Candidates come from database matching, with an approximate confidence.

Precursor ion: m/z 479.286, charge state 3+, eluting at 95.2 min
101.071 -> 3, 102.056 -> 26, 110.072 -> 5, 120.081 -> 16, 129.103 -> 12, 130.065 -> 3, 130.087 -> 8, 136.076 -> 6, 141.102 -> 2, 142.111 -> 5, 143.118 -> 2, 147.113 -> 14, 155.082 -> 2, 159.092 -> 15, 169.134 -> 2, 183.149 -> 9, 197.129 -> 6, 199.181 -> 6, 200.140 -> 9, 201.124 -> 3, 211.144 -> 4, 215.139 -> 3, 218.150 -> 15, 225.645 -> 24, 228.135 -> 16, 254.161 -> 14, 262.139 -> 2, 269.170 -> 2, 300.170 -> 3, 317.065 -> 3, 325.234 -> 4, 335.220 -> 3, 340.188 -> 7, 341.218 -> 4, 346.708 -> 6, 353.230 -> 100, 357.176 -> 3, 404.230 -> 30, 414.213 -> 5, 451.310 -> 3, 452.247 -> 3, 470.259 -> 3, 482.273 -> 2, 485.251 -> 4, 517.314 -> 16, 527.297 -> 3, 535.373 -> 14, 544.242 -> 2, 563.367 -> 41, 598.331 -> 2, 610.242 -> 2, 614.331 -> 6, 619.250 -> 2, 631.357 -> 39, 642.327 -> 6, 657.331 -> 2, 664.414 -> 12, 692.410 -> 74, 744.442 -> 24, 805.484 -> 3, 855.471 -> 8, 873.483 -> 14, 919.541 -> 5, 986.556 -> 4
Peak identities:
  147.11 y1 +K
  218.15 y2 +A
  404.23 y3 +W
  517.31 y4 +I
  631.36 y5 +N
  744.44 y6 +I
  873.48 y7 +E
  254.16 b2 +RP
  353.23 b3 +V
  225.65 b4^2+ +P
  563.37 b5 +L
  692.41 b6 +E
  346.71 b6^2+
  919.54 b8 +IN
  129.10 y1-H2O
  130.09 y1-NH3
  200.14 y2-H2O
  201.12 y2-NH3
  614.33 y5-NH3
  855.47 y7-H2O
  335.22 b3-H2O
  325.23 a3
  535.37 a5
  664.41 a6
  169.13 internal-PV-CO
  183.15 internal-PL-CO
  197.13 internal-PV
  211.14 internal-PL
  228.14 internal-IN
  300.17 internal-IW
  340.19 internal-PLE
  341.22 internal-INI
  357.18 internal-EIN
  414.21 internal-NIW
  470.26 internal-LEIN
  485.25 internal-NIWA
  527.30 internal-INIW
  102.06 E immonium
  159.09 W immonium
Best candidate: RPVPLEINIWAK
Posterior probability: 0.99
PTMs: none; Chemical formula: C68H110N18O16; Bonds covered: 10 of 11; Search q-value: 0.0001; Protein: Antiviral helicase SKI2 (SKI2, P35207); Position in protein: 504-515; Species: Saccharomyces cerevisiae

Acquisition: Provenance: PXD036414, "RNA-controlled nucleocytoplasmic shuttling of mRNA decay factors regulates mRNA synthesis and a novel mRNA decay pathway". Taxon: Saccharomyces cerevisiae. Sample details: treatment: anti-FLAG pull-down (bait Xrn1-FLAG); extract: SDS-PAGE in-gel tryptic digest. Protein digestion was performed with trypsin. Acquired on Q Exactive with HCD.